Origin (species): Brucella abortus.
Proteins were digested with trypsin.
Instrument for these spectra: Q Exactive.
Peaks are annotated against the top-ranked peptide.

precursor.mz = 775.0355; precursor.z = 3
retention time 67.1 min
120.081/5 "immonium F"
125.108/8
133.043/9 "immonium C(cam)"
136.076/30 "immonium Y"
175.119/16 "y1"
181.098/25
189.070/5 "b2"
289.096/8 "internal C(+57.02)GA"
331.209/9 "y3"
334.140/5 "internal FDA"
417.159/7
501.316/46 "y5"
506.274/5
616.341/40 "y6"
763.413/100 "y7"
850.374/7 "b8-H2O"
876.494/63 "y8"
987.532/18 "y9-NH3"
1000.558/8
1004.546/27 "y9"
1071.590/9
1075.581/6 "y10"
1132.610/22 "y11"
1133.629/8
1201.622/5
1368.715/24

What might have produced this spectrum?
1. MGISTYQSYC(+57.02)GAQIFDAVGVR - 0.99

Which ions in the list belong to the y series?
y1, y3, y5, y6, y7, y8, y9, y10 and y11.

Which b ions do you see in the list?
b2.